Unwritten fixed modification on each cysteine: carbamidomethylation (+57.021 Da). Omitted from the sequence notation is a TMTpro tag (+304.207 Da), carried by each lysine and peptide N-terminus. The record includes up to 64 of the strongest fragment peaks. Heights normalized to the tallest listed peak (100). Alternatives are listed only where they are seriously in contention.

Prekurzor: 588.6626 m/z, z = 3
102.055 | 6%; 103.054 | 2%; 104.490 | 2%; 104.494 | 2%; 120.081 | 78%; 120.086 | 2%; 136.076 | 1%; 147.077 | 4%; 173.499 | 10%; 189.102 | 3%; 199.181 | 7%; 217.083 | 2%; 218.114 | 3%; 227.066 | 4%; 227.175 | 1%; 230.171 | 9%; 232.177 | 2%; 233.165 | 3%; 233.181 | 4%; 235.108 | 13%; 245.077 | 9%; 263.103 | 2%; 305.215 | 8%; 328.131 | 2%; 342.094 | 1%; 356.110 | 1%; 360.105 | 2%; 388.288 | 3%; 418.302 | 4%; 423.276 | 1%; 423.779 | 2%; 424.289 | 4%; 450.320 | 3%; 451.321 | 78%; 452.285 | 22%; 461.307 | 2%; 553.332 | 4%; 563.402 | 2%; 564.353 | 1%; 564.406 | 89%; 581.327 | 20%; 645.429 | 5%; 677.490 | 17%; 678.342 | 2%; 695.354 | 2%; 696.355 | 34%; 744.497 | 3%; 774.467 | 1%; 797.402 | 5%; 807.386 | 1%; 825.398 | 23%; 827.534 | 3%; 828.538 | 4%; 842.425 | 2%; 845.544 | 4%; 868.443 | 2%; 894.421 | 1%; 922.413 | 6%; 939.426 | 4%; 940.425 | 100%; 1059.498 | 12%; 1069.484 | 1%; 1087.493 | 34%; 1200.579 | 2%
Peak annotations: 102.055 Imm-E, 120.081 Imm-F, 199.181 int(IL-CO), 217.083 int(ED-CO), 227.066 int(ED-H2O), 227.175 int(IL), 235.108 int(N(+0.98)F-CO), 245.077 int(ED), 263.103 int(N(+0.98)F), 305.215 intact tag, 342.094 int(DEN(+0.98)-H2O), 360.105 int(DEN(+0.98)), 424.289 a1, 451.321 y1, 452.285 b1, 553.332 a2, 564.406 y2, 581.327 b2, 677.490 y3, 678.342 b3-H2O, 696.355 b3, 797.402 a4, 807.386 b4-H2O, 825.398 b4, 922.413 b5-H2O, 940.425 b5, 1059.498 a6, 1069.484 b6-H2O, 1087.493 b6, 1200.579 b7
Possible peptides:
1. FEDEN(+0.98)FILK: 99%
PTMs: deamidation on N5
Monoisotopic mass: 1762.9638 Da
Error: +1.2 ppm
Matched intensity: 86%
Backbone bonds with an ion: 8 of 8
Species: Mus musculus
Stretches of unproven order: none

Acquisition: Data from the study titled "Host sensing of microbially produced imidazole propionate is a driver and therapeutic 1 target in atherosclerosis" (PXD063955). Sample source (organism): Mus musculus. Digestion: trypsin. Fragmentation was carried out by HCD, with Orbitrap Fusion as the instrument.